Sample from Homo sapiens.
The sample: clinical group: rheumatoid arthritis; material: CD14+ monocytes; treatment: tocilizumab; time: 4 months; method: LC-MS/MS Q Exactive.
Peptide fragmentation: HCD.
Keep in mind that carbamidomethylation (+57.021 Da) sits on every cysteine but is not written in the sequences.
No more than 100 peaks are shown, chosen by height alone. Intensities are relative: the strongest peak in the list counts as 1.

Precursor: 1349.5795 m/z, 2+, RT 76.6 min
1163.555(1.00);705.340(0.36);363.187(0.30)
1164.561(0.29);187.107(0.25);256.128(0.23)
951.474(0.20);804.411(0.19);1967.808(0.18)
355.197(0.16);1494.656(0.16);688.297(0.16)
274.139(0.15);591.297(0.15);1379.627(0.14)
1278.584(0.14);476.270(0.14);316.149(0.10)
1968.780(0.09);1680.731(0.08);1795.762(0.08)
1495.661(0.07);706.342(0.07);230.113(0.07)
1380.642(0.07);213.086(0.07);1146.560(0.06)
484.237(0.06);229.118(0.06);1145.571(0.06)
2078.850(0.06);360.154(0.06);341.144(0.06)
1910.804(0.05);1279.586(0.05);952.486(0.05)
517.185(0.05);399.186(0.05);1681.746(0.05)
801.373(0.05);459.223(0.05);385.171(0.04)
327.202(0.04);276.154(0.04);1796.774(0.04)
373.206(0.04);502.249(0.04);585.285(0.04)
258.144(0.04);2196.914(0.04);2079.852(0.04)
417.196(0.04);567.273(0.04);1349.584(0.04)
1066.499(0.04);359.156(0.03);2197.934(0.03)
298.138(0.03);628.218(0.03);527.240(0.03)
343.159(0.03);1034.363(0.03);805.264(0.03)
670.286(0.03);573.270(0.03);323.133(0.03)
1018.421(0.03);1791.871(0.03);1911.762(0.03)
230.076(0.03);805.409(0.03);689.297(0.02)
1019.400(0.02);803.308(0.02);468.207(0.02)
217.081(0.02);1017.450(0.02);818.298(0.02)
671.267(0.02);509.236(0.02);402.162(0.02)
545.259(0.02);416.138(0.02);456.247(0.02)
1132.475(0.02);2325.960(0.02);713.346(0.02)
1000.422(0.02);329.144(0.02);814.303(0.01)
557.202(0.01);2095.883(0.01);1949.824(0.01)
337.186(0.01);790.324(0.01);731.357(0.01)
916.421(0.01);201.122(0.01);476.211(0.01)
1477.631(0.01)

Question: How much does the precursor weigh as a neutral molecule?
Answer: It is 2697.144 Da, since (m/z − 1.00728) × 2 gives that value.

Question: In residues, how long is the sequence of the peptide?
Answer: A total of 24 residues.

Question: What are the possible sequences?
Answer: {"SVSVETQGDDWDTDPDFVNDISEK": "99%"}

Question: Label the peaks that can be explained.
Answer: 276.154 -> y2; 363.187 -> y3; 476.270 -> y4; 591.297 -> y5; 705.340 -> y6; 804.411 -> y7; 951.474 -> y8; 1066.499 -> y9; 1163.555 -> y10; 1278.584 -> y11; 1379.627 -> y12; 1494.656 -> y13; 1680.731 -> y14; 1795.762 -> y15; 1910.804 -> y16; 1967.808 -> y17; 2095.883 -> y18; 2196.914 -> y19; 2325.960 -> y20; 187.107 -> b2; 274.139 -> b3; 373.206 -> b4; 502.249 -> b5; 731.357 -> b7; 1018.421 -> b10; 258.144 -> y2-18; 1477.631 -> y13-17; 2078.850 -> y18-17; 256.128 -> b3-18; 355.197 -> b4-18; 484.237 -> b5-18; 585.285 -> b6-18; 713.346 -> b7-18; 1000.422 -> b10-18; 1349.584 -> parent^2; 201.122 -> internal-IS; 213.086 -> internal-DP; 217.081 -> internal-DT; 229.118 -> internal-VE; 230.076 -> internal-ND; 230.113 -> internal-TQ; 298.138 -> internal-SVE-18; 316.149 -> internal-SVE; 329.144 -> internal-VND; 341.144 -> internal-ETQ-18; 343.159 -> internal-NDI; 359.156 -> internal-ETQ; 360.154 -> internal-PDF; 402.162 -> internal-TQGD; 416.138 -> internal-QGDD; 417.196 -> internal-SVET; 459.223 -> internal-PDFV; 476.211 -> internal-DFVN; 573.270 -> internal-PDFVN; 688.297 -> internal-PDFVND; 689.297 -> internal-PDFVND+i; 706.342 -> y6+i; 805.409 -> y7+i; 952.486 -> y8+i; 1164.561 -> y10+i; 1279.586 -> y11+i; 1495.661 -> y13+i; 1681.746 -> y14+i; 1796.774 -> y15+i; 2079.852 -> y18-17+i; 2197.934 -> y19+i

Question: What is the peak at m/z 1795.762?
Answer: You are looking at y15 at m/z 1795.762, which corresponds to the last 15 residues (DWDTDPDFVNDISEK), charge 1+.

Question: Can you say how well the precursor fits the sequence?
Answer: A theoretical m/z of 1349.5856 puts the error at -4.5 ppm.

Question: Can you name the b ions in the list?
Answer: b2, b3, b4, b5, b7 and b10.